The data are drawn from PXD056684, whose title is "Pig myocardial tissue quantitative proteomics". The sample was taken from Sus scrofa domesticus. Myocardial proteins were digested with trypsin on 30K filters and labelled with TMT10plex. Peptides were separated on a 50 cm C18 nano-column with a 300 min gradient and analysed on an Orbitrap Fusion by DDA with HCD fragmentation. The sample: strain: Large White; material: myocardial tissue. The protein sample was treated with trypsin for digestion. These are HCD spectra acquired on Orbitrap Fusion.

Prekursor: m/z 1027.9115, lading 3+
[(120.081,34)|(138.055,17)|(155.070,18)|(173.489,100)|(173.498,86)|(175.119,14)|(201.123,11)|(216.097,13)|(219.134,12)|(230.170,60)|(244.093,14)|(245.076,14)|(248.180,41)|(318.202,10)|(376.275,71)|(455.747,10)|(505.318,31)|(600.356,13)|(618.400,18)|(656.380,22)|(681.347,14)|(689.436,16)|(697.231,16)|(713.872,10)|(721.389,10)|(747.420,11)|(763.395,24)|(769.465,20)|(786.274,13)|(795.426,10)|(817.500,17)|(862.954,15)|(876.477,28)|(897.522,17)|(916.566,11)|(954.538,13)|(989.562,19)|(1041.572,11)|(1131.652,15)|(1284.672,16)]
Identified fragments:
ion	m/z
tag ion	230.170
y1	376.275
y2	505.318
y3	618.400
b4	656.380
y4	689.436
b5	769.465
y5	817.500
b6	897.522
y6	916.566
b7	954.538
b8	1041.572
y8	1131.652
Call: [+229.1629]-SPEILQGSQQELQGLLSQVQALEK[+229.1629] (near certain)
Explained intensity: 35% | Bonds covered: 12 of 23 | Protein: Xin actin binding repeat containing 1 (XIRP1, A0A8D1GT57) | Protein positions: 1479-1502 | Neutral mass: 3080.713 Da | Order not shown by the fragments: S1-I4, Q9-L16, S17-Q18